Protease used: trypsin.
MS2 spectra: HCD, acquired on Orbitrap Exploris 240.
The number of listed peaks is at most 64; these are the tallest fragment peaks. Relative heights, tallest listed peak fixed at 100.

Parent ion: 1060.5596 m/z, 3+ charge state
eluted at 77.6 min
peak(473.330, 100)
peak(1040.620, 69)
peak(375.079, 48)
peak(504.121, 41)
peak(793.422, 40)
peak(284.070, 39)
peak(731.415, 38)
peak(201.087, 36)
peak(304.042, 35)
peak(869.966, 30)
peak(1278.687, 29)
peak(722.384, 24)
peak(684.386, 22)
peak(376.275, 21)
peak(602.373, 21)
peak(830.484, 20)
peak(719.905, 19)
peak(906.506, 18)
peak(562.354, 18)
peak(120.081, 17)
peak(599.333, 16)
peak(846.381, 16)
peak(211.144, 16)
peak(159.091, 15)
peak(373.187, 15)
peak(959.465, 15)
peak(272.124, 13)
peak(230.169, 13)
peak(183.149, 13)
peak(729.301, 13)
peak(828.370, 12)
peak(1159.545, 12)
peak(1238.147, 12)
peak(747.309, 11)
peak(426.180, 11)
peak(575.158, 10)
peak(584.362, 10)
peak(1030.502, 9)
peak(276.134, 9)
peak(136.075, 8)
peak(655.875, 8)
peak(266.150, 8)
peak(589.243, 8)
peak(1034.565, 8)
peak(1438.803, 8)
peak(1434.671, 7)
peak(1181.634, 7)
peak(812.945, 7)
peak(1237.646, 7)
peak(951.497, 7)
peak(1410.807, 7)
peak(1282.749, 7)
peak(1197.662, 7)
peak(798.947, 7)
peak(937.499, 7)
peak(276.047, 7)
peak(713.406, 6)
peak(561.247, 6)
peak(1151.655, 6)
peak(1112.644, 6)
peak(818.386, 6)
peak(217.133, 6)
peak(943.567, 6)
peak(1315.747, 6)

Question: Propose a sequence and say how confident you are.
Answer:
#1 (+229.16)-REPLGVC(+57.02)VGIGAWNYPFQIAC(+57.02)WK(+229.16) 0.99

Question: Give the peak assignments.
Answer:
mz,ion
120.081,immonium F
136.075,immonium Y
159.091,immonium W
230.169,intact tag
373.187,PFQ internal
376.275,y1
561.247,WNYP internal
562.354,y2
599.333,b9++
655.875,b10++
684.386,b11++
719.905,b12++
722.384,y3
793.422,y4
812.945,b13++
869.966,b14++
906.506,y5
951.497,b15++
1034.565,y6
1181.634,y7
1197.662,b9
1278.687,y8
1410.807,a12
1438.803,b12

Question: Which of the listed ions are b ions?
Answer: b9, b10, b11, b12, b13, b14 and b15.

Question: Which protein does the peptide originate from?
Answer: 4-trimethylaminobutyraldehyde dehydrogenase (Aldh9a1, Q9JLJ2), residues 144 to 166.

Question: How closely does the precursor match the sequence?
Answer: Calculated m/z: 1060.5611; error: -1.4 ppm.